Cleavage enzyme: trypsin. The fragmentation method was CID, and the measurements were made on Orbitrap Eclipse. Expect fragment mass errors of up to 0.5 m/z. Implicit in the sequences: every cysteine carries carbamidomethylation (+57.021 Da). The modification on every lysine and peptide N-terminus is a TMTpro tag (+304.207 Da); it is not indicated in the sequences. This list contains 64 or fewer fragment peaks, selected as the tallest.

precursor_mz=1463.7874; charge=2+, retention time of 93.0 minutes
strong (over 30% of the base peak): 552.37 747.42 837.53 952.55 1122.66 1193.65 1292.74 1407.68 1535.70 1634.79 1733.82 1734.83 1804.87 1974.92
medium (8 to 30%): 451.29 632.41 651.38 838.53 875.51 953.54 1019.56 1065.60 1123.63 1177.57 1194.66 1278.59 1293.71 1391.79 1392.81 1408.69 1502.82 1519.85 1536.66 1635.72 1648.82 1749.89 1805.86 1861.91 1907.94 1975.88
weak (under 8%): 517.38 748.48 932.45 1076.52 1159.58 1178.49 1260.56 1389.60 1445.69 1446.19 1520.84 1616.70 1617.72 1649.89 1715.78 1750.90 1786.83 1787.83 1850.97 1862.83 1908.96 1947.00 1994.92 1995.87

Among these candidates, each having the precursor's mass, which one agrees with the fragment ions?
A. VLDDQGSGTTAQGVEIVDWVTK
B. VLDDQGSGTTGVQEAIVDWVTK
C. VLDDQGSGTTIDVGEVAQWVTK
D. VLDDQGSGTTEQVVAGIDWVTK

D; VLDDQGSGTTEQVVAGIDWVTK.

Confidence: 99%
Assigned peaks: 1193.65 [y8], 1733.82 [b14], 1634.79 [b13], 1122.66 [y7], 1292.74 [y9], 1804.87 [b15], 837.53 [y4], 952.55 [y5], 1974.92 [b17], 747.42 [b4], 1535.70 [b12], 1734.83 [b14 isotope], 552.37 [y2], 1407.68 [b11], 1805.86 [b15 isotope], 1194.66 [y8 isotope], 1391.79 [y10], 1635.72 [b13 isotope], 632.41 [b3], 1293.71 [y9 isotope], 1123.63 [y7 isotope], 1519.85 [y11], 1975.88 [b17 isotope], 1907.94 [y15], 1177.57 [b9], 875.51 [b5 or y13^2], 1749.89 [y13], 651.38 [y3], 1861.91 [b16], 1019.56 [b7], 1536.66 [b12 isotope], 1648.82 [y12], 451.29 [y1], 838.53 [y4 isotope], 1065.60 [y6], 1278.59 [b10], 1408.69 [b11 isotope], 953.54 [y5 isotope], 1502.82 [y11-17], 1392.81 [y10 isotope], 932.45 [b6], 1616.70 [b13-18], 1520.84 [y11 isotope], 1994.92 [y16], 1862.83 [b16 isotope], 748.48 [b4 isotope], 1715.78 [b14-18], 1389.60 [b11-18], 1750.90 [y13 isotope], 1076.52 [b8], 1260.56 [b10-18], 1908.96 [y15 isotope], 1159.58 [b9-18], 1786.83 [b15-18], 1850.97 [y14], 517.38 [b2], 1649.89 [y12 isotope], 1178.49 [b9 isotope], 1995.87 [y16 isotope], 1947.00 [a17]